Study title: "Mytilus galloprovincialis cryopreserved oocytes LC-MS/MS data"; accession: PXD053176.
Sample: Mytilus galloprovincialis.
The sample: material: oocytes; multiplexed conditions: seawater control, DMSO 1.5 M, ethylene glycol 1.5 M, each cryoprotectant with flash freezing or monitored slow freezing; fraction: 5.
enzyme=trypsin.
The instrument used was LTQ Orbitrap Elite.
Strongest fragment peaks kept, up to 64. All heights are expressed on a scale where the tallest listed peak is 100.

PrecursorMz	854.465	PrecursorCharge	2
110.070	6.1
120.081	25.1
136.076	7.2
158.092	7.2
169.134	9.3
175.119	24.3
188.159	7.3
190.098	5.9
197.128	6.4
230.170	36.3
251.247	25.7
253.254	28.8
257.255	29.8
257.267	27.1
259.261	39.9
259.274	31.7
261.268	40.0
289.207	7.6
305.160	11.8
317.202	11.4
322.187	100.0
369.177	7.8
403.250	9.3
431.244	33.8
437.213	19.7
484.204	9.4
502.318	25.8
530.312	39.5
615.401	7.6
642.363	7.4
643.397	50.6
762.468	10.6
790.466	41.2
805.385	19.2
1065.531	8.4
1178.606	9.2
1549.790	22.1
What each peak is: y1 +R (175.12) | y2 +F (322.19) | y3 +D (437.21) | y7 (805.39) | y9 +FI (1065.53) | b1 +(+229.16)-S (317.20) | b2 +N (431.24) | b3 +V (530.31) | b4 +L (643.40) | b5 +F (790.47) | y1-17 (158.09) | y2-17 (305.16) | a1 (289.21) | a2 (403.25) | a3 (502.32) | a4 (615.40) | a5 (762.47) | int. PV-28 (169.13) | int. PV (197.13) | int. PVGD (369.18) | int. PVGDD (484.20) | immonium F (120.08) | tag ion (230.17)
Ranked matches:
- (+229.16)-SNVLFIPVGDDFR | 0.99
Modified residues: a TMT 6/10/11-plex tag on the N-terminus
Formula: C76[13C]4H123N18[15N]O22
Matched intensity: 64%
Bonds covered: 9 of 12
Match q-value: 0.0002
Measured neutral mass: 1706.915 Da